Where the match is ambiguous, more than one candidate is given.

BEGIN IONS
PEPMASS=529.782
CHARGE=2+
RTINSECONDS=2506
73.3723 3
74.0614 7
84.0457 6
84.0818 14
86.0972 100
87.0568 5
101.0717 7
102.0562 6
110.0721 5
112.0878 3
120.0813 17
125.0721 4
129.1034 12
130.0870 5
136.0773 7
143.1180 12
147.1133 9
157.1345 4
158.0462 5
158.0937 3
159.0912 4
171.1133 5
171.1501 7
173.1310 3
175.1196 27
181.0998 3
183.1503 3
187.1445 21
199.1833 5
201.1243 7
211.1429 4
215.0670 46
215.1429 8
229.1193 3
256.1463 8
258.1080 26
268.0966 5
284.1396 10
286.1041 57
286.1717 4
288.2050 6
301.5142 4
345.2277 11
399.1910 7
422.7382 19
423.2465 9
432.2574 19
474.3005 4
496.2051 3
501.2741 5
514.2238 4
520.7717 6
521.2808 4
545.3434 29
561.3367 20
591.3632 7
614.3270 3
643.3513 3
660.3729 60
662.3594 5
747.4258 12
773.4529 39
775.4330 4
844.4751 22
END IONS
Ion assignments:
84.05,Imm-E-H2O
86.10,Imm-L/I
102.06,Imm-E
112.09,Imm-R-NH3
143.12,GL-CO internal
158.05,b1
158.09,y1-NH3
171.11,GL internal
173.13,LS-CO internal
175.12,y1
201.12,LS internal
215.07,b2
229.12,LD internal
258.11,a3
268.10,b3-H2O
286.10,b3
288.21,y2
345.23,y3
399.19,b4
432.26,y4
496.21,b5-H2O
514.22,b5
520.77,precursor-H2O++
545.34,y5
643.35,y6-NH3
660.37,y6
773.45,y7
Proposed sequence: (+27.99)-EGALDLSGLR
How sure: probable
Formula: C44H75N13O17
Calculated mass: 1057.5404 Da
Cleavages seen: 9 of 9
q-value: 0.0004
Source protein: Phosphoenolpyruvate carboxykinase [GTP], mitochondrial (PCK2, Q16822)
Residues: 579-588
Order not shown by the fragments: none

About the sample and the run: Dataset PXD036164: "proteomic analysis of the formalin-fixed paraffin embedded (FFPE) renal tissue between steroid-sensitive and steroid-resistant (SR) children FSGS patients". Material from Homo sapiens was analysed. Sample conditions: material: kidney biopsy, formalin-fixed paraffin-embedded; clinical group: focal segmental glomerulosclerosis (children). The protease used was trypsin. Instrument: Q Exactive HF (fragmentation by HCD).